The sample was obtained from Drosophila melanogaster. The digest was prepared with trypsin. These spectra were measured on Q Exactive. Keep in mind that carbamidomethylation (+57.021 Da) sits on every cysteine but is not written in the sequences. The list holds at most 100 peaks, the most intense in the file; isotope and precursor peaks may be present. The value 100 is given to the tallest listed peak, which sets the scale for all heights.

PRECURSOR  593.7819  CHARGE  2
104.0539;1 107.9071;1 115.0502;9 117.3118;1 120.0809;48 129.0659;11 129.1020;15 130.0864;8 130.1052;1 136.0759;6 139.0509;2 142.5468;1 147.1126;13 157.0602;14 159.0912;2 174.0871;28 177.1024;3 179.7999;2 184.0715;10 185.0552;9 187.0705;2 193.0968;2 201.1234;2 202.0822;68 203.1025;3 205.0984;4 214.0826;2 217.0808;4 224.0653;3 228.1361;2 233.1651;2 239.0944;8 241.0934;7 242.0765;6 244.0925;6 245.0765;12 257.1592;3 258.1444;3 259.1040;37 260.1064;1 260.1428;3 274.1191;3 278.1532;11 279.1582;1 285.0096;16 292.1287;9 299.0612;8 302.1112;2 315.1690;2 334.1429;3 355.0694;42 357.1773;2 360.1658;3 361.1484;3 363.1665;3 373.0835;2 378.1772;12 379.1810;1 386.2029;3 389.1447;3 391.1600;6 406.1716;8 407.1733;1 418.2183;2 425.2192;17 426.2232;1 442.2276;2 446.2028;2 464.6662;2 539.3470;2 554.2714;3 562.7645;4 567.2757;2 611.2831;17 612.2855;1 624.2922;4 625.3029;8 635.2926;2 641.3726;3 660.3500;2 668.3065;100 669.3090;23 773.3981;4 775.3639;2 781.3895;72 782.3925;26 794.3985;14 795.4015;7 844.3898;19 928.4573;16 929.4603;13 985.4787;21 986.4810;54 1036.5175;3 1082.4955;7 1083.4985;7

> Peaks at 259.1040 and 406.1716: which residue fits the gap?
The distance between the peaks is 147.0676, which fits the residue mass of phenylalanine (F), 147.0684.

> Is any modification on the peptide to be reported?
No modification to report.

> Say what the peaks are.
147.1126 is y1 | 278.1532 is y2 | 425.2192 is y3 | 611.2831 is y5 | 668.3065 is y6 | 781.3895 is y7 | 928.4573 is y8 | 985.4787 is y9 | 202.0822 is b2 | 259.1040 is b3 | 406.1716 is b4 | 129.1020 is y1-H2O | 130.0864 is y1-NH3 | 260.1428 is y2-H2O | 184.0715 is b2-H2O | 185.0552 is b2-NH3 | 241.0934 is b3-H2O | 242.0765 is b3-NH3 | 389.1447 is b4-NH3 | 174.0871 is a2 | 378.1772 is a4 | 115.0502 is GG internal | 177.1024 is GF-CO internal | 187.0705 is GE internal | 205.0984 is GF internal | 228.1361 is LGG internal | 244.0925 is GGE internal | 274.1191 is SGF-H2O internal | 292.1287 is SGF internal | 357.1773 is LGGE internal | 391.1600 is GGEF internal | 104.0539 is M immonium | 120.0809 is F immonium | 130.1052 is y1-H2O M+1 | 260.1064 is b3 M+1 | 279.1582 is y2 M+1 | 379.1810 is a4 M+1 | 407.1733 is b4 M+1 | 426.2232 is y3 M+1 | 612.2855 is y5 M+1 | 669.3090 is y6 M+1 | 782.3925 is y7 M+1 | 929.4603 is y8 M+1

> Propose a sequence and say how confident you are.
NSGFLGGEFMK
Assignment confidence: secure

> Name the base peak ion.
The peak at m/z 668.3065 comes from y6, that is, the last 6 residues (GGEFMK), charge 1+.

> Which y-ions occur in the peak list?
y1, y2, y3, y5, y6, y7, y8 and y9.

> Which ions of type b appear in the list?
b2, b3 and b4.